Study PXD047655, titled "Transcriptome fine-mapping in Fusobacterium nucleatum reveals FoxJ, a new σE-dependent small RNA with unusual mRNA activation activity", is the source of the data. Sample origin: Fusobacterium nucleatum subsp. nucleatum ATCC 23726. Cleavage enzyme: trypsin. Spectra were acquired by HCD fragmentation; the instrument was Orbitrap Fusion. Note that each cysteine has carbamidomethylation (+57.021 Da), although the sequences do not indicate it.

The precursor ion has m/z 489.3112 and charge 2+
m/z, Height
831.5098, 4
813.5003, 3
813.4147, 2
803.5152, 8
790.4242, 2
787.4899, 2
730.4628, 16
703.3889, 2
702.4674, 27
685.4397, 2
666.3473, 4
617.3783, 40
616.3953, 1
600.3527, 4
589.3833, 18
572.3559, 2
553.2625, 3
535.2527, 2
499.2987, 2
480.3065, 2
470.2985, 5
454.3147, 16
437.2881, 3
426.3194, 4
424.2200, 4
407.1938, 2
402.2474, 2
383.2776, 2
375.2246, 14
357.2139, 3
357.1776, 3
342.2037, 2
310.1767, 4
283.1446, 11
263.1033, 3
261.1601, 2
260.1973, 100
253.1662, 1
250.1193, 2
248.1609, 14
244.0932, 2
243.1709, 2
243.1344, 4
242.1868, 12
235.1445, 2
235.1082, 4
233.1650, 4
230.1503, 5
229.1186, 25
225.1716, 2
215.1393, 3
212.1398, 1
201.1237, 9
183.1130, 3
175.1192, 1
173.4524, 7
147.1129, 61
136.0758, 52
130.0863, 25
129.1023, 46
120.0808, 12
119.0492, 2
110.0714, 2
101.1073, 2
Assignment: RLLAYLTK (0.99)
Modified residues: none | Chemical formula: C46H80N12O11 | Calculated mass: 976.6070 Da | Intensity explained: 57% | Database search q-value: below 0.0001 | From protein: Small ribosomal subunit protein uS15 (rpsO, Q8RHN4) | Organism: Fusobacterium nucleatum | Observed mass: 976.608 Da | Stretches of unproven order: R1-L3
Fragment ions:
y1	147.1129
y2	248.1609
b3	383.2776
b4	454.3147
b5	617.3783
b6	730.4628
b7	831.5098
y1-H2O	129.1023
y1-NH3	130.0863
y2-H2O	230.1503
b2-NH3	253.1662
b4-NH3	437.2881
b5-NH3	600.3527
b7-H2O	813.5003
a4	426.3194
a5	589.3833
a6	702.4674
a7	803.5152
prec-H2O++	480.3065
int. LT	215.1393
int. AY	235.1082
imm(K)	101.1073
imm(Y)	136.0758
Probable second peptide in the scan: VYYNHSGFPGGIR [z=3] - y1 175.1192, y4 402.2474, y5 499.2987, y7 703.3889, y8 790.4242